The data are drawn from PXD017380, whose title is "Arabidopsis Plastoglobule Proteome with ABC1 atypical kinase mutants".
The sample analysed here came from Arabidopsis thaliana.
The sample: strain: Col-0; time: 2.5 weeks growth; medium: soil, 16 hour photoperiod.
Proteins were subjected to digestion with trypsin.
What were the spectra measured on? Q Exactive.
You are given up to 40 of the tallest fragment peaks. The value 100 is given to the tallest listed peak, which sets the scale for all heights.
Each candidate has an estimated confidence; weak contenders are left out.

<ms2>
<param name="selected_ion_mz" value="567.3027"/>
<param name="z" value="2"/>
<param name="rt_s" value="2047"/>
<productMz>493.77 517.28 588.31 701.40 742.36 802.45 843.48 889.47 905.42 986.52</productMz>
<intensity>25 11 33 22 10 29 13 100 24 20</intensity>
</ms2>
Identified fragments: y5 (588.31), y6 +L (701.40), y7 +T (802.45), y8 +S (889.47), y9 +P (986.52), y9 2+ (493.77)
Assignment: FPSTLANLS[Formyl]R
P(correct): 85%
Alternative assignments: anything else, 15%
Modified residues: formylation on S9 | Chemical formula: C50H80N14O16 | Calculated monoisotopic mass: 1132.5877 Da | Error: +2.8 ppm | Intensity explained: 80% | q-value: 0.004 | Neutral mass: 1132.591 Da | Order not shown by the fragments: A6-R10